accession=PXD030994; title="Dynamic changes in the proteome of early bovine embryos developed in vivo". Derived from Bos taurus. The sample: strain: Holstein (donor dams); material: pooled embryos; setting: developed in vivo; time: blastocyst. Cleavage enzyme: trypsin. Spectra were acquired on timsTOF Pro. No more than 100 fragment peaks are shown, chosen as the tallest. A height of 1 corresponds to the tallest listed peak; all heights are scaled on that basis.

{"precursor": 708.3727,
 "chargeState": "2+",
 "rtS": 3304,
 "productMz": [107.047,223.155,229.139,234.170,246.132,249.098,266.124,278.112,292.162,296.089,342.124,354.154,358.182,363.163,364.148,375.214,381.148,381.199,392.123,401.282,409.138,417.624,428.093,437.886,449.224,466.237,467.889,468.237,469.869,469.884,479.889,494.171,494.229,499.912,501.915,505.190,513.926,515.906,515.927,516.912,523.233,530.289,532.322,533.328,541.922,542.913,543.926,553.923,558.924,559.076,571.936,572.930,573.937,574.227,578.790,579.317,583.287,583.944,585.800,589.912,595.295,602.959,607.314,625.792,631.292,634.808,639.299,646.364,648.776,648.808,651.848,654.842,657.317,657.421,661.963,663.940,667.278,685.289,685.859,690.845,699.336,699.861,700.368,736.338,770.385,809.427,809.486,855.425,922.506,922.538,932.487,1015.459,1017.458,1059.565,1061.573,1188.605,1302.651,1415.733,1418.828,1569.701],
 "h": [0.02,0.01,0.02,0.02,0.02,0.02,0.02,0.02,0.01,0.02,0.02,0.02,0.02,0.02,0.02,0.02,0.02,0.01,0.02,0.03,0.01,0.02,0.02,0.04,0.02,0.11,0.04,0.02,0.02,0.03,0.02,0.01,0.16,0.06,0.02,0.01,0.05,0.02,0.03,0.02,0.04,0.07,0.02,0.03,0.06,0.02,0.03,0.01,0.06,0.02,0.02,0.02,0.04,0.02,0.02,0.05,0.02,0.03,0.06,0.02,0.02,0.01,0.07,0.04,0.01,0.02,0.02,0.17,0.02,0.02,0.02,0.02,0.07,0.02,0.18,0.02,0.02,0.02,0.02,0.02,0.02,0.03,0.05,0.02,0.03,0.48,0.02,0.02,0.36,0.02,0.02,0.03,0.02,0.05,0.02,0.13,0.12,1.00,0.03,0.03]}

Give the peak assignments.
m/z 401.28: y3 +IIR
m/z 532.32: y4 +M
m/z 646.36: y5 +N
m/z 809.43: y6 +Y
m/z 922.51: y7 +L
m/z 1059.57: y8 +H
m/z 530.29: y8^2
m/z 1188.61: y9 +E
m/z 1302.65: y10 +N
m/z 494.23: b4
m/z 607.31: b5 +L
m/z 1015.46: b8 +YNM
m/z 585.80: y9-H2O^2
m/z 466.24: a4
m/z 579.32: a5
m/z 699.86: prec-NH3^2
m/z 1415.73: prec
m/z 381.15: internal NEH
m/z 700.37: prec-NH3^2 13C

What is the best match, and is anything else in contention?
{"LNEHLYNMIIR": 0.99}

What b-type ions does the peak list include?
b4, b5 and b8.

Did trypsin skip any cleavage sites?
No missed cleavages.

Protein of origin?
Calpain small subunit 1 (CAPNS1, P13135), residues 200 to 210; it is shared, with other genes numbering 1.